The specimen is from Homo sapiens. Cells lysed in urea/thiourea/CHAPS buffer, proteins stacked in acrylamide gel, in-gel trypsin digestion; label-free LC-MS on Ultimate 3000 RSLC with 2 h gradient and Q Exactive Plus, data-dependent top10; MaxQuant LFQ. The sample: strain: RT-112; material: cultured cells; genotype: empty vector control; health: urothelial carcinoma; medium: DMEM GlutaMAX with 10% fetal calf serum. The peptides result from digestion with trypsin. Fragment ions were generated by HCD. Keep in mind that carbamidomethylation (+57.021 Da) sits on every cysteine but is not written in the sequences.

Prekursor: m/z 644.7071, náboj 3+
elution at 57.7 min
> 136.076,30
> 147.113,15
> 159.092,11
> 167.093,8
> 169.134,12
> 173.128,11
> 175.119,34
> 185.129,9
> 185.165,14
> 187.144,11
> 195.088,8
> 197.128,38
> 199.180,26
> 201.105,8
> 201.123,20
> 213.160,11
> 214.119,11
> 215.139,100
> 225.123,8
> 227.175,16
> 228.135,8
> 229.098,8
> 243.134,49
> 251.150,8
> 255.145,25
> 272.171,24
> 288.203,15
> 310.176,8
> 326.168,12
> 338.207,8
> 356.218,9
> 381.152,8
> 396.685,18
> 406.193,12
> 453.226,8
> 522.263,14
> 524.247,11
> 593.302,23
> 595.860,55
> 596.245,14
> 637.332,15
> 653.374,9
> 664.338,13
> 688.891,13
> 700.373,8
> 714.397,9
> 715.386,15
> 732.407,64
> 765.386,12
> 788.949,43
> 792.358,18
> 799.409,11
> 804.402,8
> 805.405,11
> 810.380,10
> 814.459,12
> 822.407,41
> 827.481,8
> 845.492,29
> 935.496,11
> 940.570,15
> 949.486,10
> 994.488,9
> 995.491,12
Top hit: EILLSADHIIIATGGRPR
P(correct): 99%
Other possibilities: n/a
Mods: none | Precursor mass error: +2.2 ppm | Intensity explained: 52% | Backbone bonds with an ion: 11 of 17 | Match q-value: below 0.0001 | From protein: Thioredoxin reductase 2, mitochondrial (TXNRD2, Q9NNW7) | Taxon: Homo sapiens | Measured neutral mass: 1931.099 Da
Fragment annotation:
- 173.128: LS-CO internal
- 175.119: y(1)
- 185.129: IA internal
- 199.180: IL-CO internal
- 201.123: LS internal
- 215.139: a(2)
- 225.123: b(2)-H2O
- 227.175: IL internal
- 243.134: b(2)
- 251.150: HI internal
- 255.145: y(2)-NH3
- 272.171: y(2)
- 338.207: b(3)-H2O
- 356.218: b(3)
- 595.860: y(11) 2+
- 653.374: y(12) 2+
- 688.891: y(13) 2+
- 714.397: y(7)
- 732.407: y(14) 2+
- 788.949: y(15) 2+
- 827.481: y(8)
- 845.492: y(16) 2+
- 940.570: y(9)
Looks chimeric with: GHDASQITLALGTAASYPR (3+, m/z 643.67): b(2) 195.088, b(4) 381.152, y(4) 522.263, y(5) 593.302, b(6) 596.245, y(6) 664.338, y(7) 765.386, y(8) 822.407, y(9) 935.496, b(10) 994.488